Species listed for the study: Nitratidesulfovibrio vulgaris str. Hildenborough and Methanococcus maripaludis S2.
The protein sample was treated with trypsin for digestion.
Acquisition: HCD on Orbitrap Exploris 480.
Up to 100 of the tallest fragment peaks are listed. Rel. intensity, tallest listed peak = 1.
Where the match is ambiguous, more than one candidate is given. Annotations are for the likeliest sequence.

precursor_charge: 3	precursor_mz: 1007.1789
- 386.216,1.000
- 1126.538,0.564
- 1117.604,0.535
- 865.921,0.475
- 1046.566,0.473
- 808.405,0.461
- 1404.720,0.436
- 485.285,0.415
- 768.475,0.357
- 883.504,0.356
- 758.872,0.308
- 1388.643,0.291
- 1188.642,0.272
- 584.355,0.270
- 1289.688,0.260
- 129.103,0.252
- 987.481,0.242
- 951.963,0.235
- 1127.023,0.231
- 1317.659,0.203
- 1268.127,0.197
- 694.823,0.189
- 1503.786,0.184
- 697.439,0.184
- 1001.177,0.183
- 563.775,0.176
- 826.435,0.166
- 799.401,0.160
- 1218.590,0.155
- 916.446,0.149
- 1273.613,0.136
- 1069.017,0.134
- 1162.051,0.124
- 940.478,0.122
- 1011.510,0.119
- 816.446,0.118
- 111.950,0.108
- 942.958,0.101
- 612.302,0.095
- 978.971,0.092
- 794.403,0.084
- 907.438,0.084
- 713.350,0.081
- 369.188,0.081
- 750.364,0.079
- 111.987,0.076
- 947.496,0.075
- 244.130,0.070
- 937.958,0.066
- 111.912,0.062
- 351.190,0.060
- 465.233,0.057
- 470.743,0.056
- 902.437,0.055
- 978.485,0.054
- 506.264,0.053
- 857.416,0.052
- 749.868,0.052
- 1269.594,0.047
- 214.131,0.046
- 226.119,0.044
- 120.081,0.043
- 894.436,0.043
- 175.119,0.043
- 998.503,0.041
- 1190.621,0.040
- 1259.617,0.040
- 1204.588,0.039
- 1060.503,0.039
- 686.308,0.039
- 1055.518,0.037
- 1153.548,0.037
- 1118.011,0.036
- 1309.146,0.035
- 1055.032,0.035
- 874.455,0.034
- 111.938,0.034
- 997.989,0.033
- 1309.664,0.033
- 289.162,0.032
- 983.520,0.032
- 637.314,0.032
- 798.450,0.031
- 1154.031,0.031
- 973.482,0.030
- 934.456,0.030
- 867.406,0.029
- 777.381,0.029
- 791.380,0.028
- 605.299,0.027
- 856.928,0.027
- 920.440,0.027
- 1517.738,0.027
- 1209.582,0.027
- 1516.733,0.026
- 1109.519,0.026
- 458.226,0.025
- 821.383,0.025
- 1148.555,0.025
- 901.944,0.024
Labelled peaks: 386.216 -> y4+, 1126.538 -> b10+, 1117.604 -> y11+, 865.921 -> b15++, 1046.566 -> y10+, 808.405 -> b14++, 1404.720 -> y14+, 485.285 -> y5+, 768.475 -> y8+, 883.504 -> y9+, 758.872 -> b13++, 1388.643 -> b12+, 1188.642 -> y12+, 584.355 -> y6+, 1289.688 -> y13+, 987.481 -> b18++, 951.963 -> b17++, 1317.659 -> b24++, 1268.127 -> b23++, 694.823 -> b12++, 1503.786 -> y15+, 697.439 -> y7+, 1001.177 -> precursor-H2O+++, 563.775 -> b10++, 826.435 -> b7+, 799.401 -> b14-H2O++, 1218.590 -> b22++, 916.446 -> b16++, 1273.613 -> b11+, 1069.017 -> b19++, 1162.051 -> b21++, 940.478 -> b8+, 1011.510 -> b9+, 816.446 -> y16++, 942.958 -> b17-H2O++, 612.302 -> b5+, 978.971 -> b18-NH3++, 907.438 -> b16-H2O++, 713.350 -> b6+, 369.188 -> y4-NH3+, 750.364 -> b13-NH3++, 947.496 -> y18++, 244.130 -> internal DK, 351.190 -> b3+, 465.233 -> b4+, 470.743 -> b8++, 978.485 -> b18-H2O++, 506.264 -> b9++, 749.868 -> b13-H2O++, 214.131 -> b2+, 120.081 -> F immonium, 175.119 -> y1+, 1259.617 -> b23-NH3++, 1060.503 -> b19-NH3++, 686.308 -> b12-NH3++, 1118.011 -> b20-NH3++, 1309.146 -> b24-NH3++, 289.162 -> y3+, 983.520 -> a9+, 637.314 -> b11++, 1517.738 -> b13+ M+1, 1209.582 -> b22-H2O++, 1516.733 -> b13+, 1109.519 -> b10-NH3+, 458.226 -> internal DKVD
Candidates, best first:
1. RGHNFTLNADFDKVDTAAYDALVVPGGR, 99%
Modifications: none | Monoisotopic mass: 3018.4948 Da | Matched intensity: 86% | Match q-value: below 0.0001 | Taxon: Nitratidesulfovibrio vulgaris | Measured neutral mass: 3018.515 Da | Residues whose order the peaks leave open: R1-G2